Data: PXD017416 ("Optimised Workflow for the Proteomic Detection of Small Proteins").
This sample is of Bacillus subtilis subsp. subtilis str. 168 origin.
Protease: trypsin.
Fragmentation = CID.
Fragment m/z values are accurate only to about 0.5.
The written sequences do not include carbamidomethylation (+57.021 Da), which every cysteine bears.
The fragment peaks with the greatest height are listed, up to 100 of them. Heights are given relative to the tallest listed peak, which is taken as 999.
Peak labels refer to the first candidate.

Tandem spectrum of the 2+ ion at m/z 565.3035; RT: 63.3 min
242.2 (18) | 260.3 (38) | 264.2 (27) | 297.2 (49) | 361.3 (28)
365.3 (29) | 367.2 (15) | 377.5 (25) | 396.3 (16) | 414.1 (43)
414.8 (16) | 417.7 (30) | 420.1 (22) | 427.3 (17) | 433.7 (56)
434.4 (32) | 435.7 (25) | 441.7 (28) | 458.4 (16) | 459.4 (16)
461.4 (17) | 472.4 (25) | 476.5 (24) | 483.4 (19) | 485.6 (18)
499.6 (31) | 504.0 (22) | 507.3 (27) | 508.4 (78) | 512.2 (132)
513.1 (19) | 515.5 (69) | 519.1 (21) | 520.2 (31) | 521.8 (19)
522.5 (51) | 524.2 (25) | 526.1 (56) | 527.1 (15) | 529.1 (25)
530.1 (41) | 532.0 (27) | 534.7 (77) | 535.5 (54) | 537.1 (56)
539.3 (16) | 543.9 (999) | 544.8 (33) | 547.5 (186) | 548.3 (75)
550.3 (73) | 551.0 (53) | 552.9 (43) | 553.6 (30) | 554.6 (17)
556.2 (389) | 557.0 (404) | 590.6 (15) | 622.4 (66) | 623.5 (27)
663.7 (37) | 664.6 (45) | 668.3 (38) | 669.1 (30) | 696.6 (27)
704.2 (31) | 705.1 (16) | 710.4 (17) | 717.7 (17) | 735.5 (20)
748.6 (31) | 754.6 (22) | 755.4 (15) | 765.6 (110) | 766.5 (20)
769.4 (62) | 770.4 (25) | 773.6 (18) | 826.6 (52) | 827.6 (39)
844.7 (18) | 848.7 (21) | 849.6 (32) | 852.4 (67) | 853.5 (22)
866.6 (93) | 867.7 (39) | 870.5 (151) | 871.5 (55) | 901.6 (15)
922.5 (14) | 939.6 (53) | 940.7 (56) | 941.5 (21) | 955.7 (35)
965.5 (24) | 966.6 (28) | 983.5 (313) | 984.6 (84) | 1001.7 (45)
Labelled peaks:
m/z 260.3: y2 +LK
m/z 361.3: y3 +T
m/z 508.4: y4 +F
m/z 664.6: y5 +R
m/z 765.6: y6 +T
m/z 866.6: y7 +T
m/z 264.2: b2 +(+43.01)-GY
m/z 365.3: b3 +T
m/z 622.4: b5 +TR
m/z 769.4: b6 +F
m/z 870.5: b7 +T
m/z 983.5: b8 +L
m/z 848.7: y7-18
m/z 849.6: y7-17
m/z 965.5: b8-18
m/z 966.6: b8-17
m/z 556.2: precursor-18(2+)
m/z 623.5: b5+i
m/z 766.5: y6+i
m/z 770.4: b6+i
m/z 867.7: y7+i
m/z 871.5: b7+i
m/z 984.6: b8+i
Top candidate: (+43.01)-GYTTRFTLK - highly likely, 85%
PTMs: carbamylation on the N-terminus | Molecular formula: C51H80N14O15 | Monoisotopic mass: 1128.5928 Da | Error: -0.3 ppm | Bonds covered: 7 of 8 | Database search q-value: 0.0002 | Source protein: Putative gamma-glutamylcyclotransferase YkqA (ykqA, P39759) | Location: 162-170 | Organism: Bacillus subtilis | Precursor neutral mass: 1128.592 Da | Residues whose order the peaks leave open: G1-Y2